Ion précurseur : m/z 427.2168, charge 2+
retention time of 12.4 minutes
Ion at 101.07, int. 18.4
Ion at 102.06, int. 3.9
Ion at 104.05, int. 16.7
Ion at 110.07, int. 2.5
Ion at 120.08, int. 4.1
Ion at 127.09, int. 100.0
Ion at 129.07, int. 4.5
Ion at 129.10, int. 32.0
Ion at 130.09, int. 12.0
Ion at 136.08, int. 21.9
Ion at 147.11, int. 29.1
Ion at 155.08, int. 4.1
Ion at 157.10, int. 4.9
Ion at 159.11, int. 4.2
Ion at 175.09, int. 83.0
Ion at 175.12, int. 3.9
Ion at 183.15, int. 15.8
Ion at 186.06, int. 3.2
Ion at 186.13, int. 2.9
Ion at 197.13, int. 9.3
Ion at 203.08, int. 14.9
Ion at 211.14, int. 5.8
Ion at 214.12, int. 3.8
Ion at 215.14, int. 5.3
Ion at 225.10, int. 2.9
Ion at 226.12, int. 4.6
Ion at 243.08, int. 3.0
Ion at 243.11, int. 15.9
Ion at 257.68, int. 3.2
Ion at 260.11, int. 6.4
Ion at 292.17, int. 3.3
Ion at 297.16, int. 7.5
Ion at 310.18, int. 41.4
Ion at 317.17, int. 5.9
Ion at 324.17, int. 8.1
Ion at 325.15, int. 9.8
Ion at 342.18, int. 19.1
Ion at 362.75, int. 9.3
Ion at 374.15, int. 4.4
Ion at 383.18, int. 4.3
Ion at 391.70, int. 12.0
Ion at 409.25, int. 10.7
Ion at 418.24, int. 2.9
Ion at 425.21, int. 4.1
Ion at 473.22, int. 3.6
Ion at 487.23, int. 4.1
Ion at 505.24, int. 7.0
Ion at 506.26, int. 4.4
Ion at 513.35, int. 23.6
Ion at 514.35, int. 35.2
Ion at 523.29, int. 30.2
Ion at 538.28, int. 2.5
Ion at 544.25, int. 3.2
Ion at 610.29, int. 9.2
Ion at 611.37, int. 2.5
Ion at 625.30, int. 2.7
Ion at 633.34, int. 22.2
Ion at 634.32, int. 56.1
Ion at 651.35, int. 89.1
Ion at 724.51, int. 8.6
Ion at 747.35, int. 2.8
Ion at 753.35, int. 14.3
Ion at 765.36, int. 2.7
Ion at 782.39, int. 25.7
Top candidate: AMQNVYK, probability 99%
Modified residues: none
Chemical formula: C37H60N10O11S
Calculated monoisotopic mass: 852.4164 Da
Matched intensity: 61%
Cleavages seen: 6 of 6
Source protein: Glu/Leu/Phe/Val dehydrogenase (Celly_2037, F0RDU8)
Protein positions: 381-387
Protein's organism: Cellulophaga lytica
What each peak is: y5 (651.35); a2 (175.09); y5-NH3 (634.32); y2 (310.18); y1-H2O (129.10); y4 (523.29); y1 (147.11); y6 (782.39); Imm-Y (136.08); internal QNV (342.18); Imm-Q (101.07); Imm-M (104.05); internal QN (243.11); b2 (203.08); y1-NH3 (130.09); y6++ (391.70); y3 (409.25); internal QNVY (505.24); internal MQ (260.11); y4-NH3 (506.26); internal MQN (374.15); y6-NH3++ (383.18); internal NV (214.12); internal MQNV (473.22); y2-H2O (292.17); b5 (544.25); internal NV-CO (186.13); y6-NH3 (765.36)

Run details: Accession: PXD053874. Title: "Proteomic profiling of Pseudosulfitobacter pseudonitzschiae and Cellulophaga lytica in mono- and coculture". The study covers Cellulophaga lytica and Pseudosulfitobacter pseudonitzschiae. Recorded for this sample: material: cells from agar colonies; medium: RMAR agar (1.2% agar). Proteins were digested with trypsin. Instrument: Orbitrap Exploris 480 (fragmentation by HCD).